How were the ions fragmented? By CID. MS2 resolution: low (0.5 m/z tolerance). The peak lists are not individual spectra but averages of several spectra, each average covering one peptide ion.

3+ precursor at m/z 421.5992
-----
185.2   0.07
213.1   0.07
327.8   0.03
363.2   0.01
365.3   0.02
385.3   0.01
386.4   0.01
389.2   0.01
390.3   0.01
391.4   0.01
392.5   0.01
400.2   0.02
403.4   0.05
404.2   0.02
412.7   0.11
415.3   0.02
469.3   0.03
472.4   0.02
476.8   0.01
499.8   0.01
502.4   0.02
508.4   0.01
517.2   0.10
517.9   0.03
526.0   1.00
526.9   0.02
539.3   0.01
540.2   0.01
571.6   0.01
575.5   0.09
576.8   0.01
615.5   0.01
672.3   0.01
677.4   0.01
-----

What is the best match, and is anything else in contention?
LVINHALLLEK
Assignment confidence: 99%
Runners-up: none found

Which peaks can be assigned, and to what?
{"185.2": "a2", "213.1": "b2", "403.4": "y7-H2O^2", "412.7": "y7^2", "469.3": "y8^2", "517.2": "y9-H2O^2 or y9-NH3^2", "526.0": "y9^2", "575.5": "y10^2"}